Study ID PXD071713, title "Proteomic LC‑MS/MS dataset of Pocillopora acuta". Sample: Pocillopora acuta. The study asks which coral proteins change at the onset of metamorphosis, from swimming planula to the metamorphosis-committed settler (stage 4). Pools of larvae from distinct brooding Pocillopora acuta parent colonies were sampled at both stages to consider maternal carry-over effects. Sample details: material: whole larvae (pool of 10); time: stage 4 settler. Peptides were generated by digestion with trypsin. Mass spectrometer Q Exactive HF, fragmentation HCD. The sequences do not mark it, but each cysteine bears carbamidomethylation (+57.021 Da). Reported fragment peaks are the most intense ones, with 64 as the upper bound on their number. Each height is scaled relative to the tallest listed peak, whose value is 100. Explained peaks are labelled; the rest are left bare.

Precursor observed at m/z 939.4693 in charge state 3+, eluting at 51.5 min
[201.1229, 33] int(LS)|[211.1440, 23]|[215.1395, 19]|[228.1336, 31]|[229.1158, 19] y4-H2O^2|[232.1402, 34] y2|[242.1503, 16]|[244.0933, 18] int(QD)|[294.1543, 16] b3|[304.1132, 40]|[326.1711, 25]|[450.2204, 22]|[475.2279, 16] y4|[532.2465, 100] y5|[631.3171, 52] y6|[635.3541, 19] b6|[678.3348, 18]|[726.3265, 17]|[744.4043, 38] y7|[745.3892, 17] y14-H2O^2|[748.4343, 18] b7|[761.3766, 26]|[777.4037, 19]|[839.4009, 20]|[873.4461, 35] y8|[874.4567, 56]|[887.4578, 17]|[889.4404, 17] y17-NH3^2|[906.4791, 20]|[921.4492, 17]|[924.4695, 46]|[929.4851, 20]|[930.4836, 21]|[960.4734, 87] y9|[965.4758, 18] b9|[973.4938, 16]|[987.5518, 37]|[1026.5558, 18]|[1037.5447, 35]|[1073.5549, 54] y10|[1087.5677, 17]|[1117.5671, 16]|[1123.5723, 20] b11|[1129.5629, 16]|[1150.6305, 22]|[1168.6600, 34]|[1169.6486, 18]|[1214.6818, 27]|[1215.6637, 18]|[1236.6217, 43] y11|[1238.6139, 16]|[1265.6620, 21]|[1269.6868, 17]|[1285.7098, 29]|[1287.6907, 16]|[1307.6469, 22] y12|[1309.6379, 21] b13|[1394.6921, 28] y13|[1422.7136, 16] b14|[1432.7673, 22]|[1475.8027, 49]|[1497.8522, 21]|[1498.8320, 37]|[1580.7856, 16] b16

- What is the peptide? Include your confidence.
  GHVILDLGCGTGELSAYLSELVGQDGR (0.99)

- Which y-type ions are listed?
  y2, y4, y5, y6, y7, y8, y9, y10, y11, y12 and y13.